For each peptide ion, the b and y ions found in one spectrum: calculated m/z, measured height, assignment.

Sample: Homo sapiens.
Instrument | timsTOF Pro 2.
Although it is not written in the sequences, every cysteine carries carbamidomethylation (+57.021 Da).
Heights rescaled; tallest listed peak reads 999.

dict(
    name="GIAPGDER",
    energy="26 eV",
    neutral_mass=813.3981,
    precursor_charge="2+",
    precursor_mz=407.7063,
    mz=np.array([644.300, 573.263, 476.210, 419.188, 304.162, 242.150]),
    height=np.array([945, 999, 895, 122, 435, 215]),
    ion=["y6", "y5", "y4", "y3", "y2", "b3"]
)

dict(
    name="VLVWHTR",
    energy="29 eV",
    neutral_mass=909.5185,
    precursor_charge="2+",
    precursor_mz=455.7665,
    mz=np.array([811.457, 698.373, 599.305, 498.307, 413.226, 276.167]),
    height=np.array([465, 999, 916, 114, 569, 139]),
    ion=["y6", "y5", "y4", "b4", "y3", "y2"]
)

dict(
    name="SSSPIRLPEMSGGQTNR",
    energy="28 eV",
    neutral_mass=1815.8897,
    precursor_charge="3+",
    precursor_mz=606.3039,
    mz=np.array([1076.479, 979.426, 967.521, 865.436, 850.384, 821.920, 821.896, 778.404, 764.875, 741.425, 729.878, 719.343, 632.311, 575.290, 518.268, 371.216]),
    height=np.array([323, 264, 53, 359, 370, 317, 552, 429, 623, 323, 476, 564, 999, 458, 629, 452]),
    ion=["y10", "y9", "b9", "y16^2", "y8", "y15^2", "b16^2", "y14^2", "b15^2", "b7", "y13^2", "y7", "y6", "y5", "y4", "b7^2"]
)

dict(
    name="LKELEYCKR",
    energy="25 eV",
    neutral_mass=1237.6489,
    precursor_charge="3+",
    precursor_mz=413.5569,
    mz=np.array([997.477, 868.435, 755.350, 626.308, 613.356, 563.290, 532.776, 499.242, 463.245, 434.721, 378.179, 371.229, 313.658, 303.214]),
    height=np.array([171, 433, 371, 999, 252, 476, 328, 485, 357, 538, 842, 457, 619, 233]),
    ion=["y7", "y6", "y5", "y4", "b5", "y8^2", "b8^2", "y7^2", "y3", "y6^2", "y5^2", "b3", "y4^2", "y2"]
)

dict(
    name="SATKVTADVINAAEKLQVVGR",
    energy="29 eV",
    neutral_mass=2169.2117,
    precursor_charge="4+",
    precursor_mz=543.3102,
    mz=np.array([999.595, 928.557, 873.468, 842.473, 799.515, 774.399, 750.407, 671.420, 659.372, 649.383, 592.841, 588.335, 558.336, 550.801, 535.819, 500.301, 487.287, 464.782, 430.277, 388.219, 387.703, 260.124, 232.140]),
    height=np.array([508, 590, 234, 497, 672, 584, 53, 614, 228, 573, 999, 292, 514, 473, 169, 894, 158, 292, 508, 421, 608, 380, 386]),
    ion=["y9", "y8", "b9", "y16^2", "y7", "b8", "b15^2", "y6", "b7", "y12^2", "y11^2", "b6", "y5", "b11^2", "y10^2", "y9^2", "b5", "y8^2", "y4", "b4", "b8^2", "b3", "y2"]
)

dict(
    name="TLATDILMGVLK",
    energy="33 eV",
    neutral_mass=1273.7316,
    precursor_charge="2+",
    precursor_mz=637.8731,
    mz=np.array([1173.691, 1060.607, 989.570, 916.481, 888.522, 773.495, 660.411, 615.335, 547.327, 502.251, 416.287, 387.224, 359.265, 286.176, 260.197, 215.139]),
    height=np.array([55, 999, 597, 127, 139, 263, 487, 125, 568, 263, 321, 232, 423, 217, 145, 93]),
    ion=["y11", "y10", "y9", "b9", "y8", "y7", "y6", "b6", "y5", "b5", "y4", "b4", "y3", "b3", "y2", "b2"]
)

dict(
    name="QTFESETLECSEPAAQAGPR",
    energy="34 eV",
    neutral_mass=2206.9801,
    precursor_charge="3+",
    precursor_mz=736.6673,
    mz=np.array([1441.579, 1272.564, 1225.504, 1143.521, 1065.474, 983.490, 936.431, 896.458, 823.347, 808.373, 767.416, 722.299, 670.363, 599.326, 593.257, 572.264, 528.289, 506.225, 400.230, 384.212, 377.182, 329.193, 272.172]),
    height=np.array([72, 42, 94, 54, 68, 183, 74, 145, 57, 63, 999, 115, 359, 260, 69, 126, 152, 120, 151, 194, 123, 89, 89]),
    ion=["b12", "y12", "b10", "y11", "b9", "y10", "b8", "y9", "b7", "y15^2", "y8", "b6", "y7", "y6", "b5", "y11^2", "y5", "b4", "y4", "y8^2", "b3", "y3", "y2"]
)

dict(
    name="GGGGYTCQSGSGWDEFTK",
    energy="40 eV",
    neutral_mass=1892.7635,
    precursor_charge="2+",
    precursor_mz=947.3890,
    mz=np.array([1502.622, 1241.543, 1026.453, 653.235, 639.298, 524.271, 493.204, 395.229]),
    height=np.array([884, 115, 243, 781, 512, 474, 474, 999]),
    ion=["y13", "y11", "y9", "b7", "y5", "y4", "b6", "y3"]
)

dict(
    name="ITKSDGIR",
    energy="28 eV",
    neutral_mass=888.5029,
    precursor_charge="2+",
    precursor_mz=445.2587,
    mz=np.array([776.426, 675.378, 547.283, 460.251, 345.224]),
    height=np.array([983, 999, 844, 670, 449]),
    ion=["y7", "y6", "y5", "y4", "y3"]
)

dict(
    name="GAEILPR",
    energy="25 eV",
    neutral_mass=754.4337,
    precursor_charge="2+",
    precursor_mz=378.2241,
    mz=np.array([698.420, 627.382, 498.340, 385.256, 272.172, 258.108]),
    height=np.array([87, 999, 809, 514, 268, 162]),
    ion=["y6", "y5", "y4", "y3", "y2", "b3"]
)

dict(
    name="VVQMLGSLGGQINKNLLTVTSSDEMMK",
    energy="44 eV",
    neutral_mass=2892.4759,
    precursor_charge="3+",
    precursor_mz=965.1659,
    mz=np.array([1354.659, 1348.177, 1297.693, 1284.147, 1241.575, 1218.627, 1183.650, 1162.085, 1133.574, 1128.491, 1090.058, 1070.566, 1034.085, 1033.516, 1027.443, 1005.006, 934.027, 928.375, 912.466, 885.486, 883.503, 828.465, 827.327, 826.961, 770.419, 740.295, 715.381, 713.398, 653.263, 628.349, 571.327, 538.236, 458.243, 409.194, 327.203, 199.144]),
    height=np.array([264, 556, 565, 622, 368, 537, 264, 245, 462, 575, 434, 415, 594, 858, 556, 622, 443, 801, 669, 481, 933, 641, 782, 537, 811, 537, 547, 735, 424, 368, 999, 716, 905, 528, 641, 94]),
    ion=["y12", "y25^2", "b13", "y24^2", "y11", "y23^2", "b12", "y22^2", "y21^2", "y10", "y20^2", "b11", "b20^2", "y19^2", "y9", "y18^2", "b18^2", "y8", "y16^2", "b9", "b17^2", "b8", "y7", "b16^2", "b15^2", "y6", "b7", "b14^2", "y5", "b6", "b5", "y4", "b4", "y3", "b3", "b2"]
)

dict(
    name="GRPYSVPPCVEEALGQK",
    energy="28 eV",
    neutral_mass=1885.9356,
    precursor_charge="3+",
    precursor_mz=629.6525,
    mz=np.array([1130.551, 1033.498, 1014.483, 873.468, 774.399, 757.399, 660.346, 645.357, 621.800, 614.306, 565.779, 561.278, 516.314, 332.193]),
    height=np.array([365, 204, 344, 967, 591, 601, 999, 548, 752, 999, 827, 516, 526, 623]),
    ion=["y10", "y9", "b9", "y8", "y7", "b7", "b6", "y6", "b11^2", "y11^2", "y10^2", "b5", "y5", "y3"]
)

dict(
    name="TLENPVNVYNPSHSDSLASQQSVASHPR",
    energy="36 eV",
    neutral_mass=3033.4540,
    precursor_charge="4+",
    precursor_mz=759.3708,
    mz=np.array([1569.762, 1367.703, 1289.126, 1280.671, 1191.065, 1096.549, 1084.509, 1013.479, 1009.517, 1002.978, 969.963, 945.956, 881.459, 867.457, 853.914, 753.400, 733.357, 684.355, 666.368, 654.346, 567.300, 555.277, 548.778, 505.262, 496.263, 458.225, 441.233, 409.231, 344.182, 272.172, 215.139]),
    height=np.array([128, 260, 209, 226, 312, 504, 222, 303, 329, 384, 329, 324, 171, 324, 226, 999, 273, 38, 230, 107, 47, 295, 265, 418, 435, 226, 230, 393, 273, 303, 230]),
    ion=["y15", "y13", "y24^2", "y12", "y22^2", "y10", "y20^2", "b19^2", "y9", "y19^2", "b18^2", "y18^2", "y8", "b8", "y16^2", "y7", "b13^2", "y13^2", "y6", "b6", "y5", "b5", "y10^2", "y9^2", "y4", "b4", "y8^2", "y3", "b3", "y2", "b2"]
)

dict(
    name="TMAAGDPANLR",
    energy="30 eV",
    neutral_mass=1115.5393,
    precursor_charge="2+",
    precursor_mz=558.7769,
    mz=np.array([884.458, 813.421, 742.384, 685.363, 570.336, 402.246]),
    height=np.array([301, 100, 516, 392, 999, 120]),
    ion=["y9", "y8", "y7", "y6", "y5", "y3"]
)